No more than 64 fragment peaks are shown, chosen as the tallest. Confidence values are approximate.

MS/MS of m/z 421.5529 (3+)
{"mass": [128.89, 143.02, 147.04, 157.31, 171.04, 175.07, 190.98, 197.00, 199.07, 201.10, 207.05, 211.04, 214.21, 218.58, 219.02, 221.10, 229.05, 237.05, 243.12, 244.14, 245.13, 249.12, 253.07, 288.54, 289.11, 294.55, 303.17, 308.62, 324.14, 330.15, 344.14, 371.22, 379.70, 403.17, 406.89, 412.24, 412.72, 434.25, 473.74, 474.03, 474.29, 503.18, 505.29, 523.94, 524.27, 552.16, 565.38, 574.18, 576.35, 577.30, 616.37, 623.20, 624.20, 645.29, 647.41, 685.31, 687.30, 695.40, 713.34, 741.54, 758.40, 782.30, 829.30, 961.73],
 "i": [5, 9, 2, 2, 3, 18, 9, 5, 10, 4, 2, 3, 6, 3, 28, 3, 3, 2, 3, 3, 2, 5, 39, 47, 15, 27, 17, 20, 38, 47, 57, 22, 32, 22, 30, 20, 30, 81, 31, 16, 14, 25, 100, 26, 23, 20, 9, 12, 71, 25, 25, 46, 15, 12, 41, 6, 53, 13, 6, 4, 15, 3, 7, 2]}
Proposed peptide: RIGSSSVAASDGR
Chance of being right: 90%
PTMs: none
Molecular formula: C49H87N19O20
Monoisotopic mass: 1261.6375 Da
Intensity explained: 45%
Bond coverage: 5 of 12
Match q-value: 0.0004
Observed mass: 1261.637 Da
Marked peaks:
| m/z | ion |
|---|---|
| 505.29 | y5 |
| 434.25 | y4 |
| 576.35 | y6 |
| 344.14 | b7++ |
| 687.30 | b7 |
| 288.54 | y6++ |
| 253.07 | y5++ or b2-NH3 |
| 379.70 | b8++ |
| 294.55 | b6++ |
| 577.30 | y6 M+1 |
| 175.07 | y1 |
| 758.40 | b8 |
| 829.30 | b9 |
| 214.21 | y2-H2O |

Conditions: Cleavage enzyme: trypsin. What were the spectra measured on? LTQ Orbitrap Elite. The fragment scans are low resolution (about ±0.5 m/z).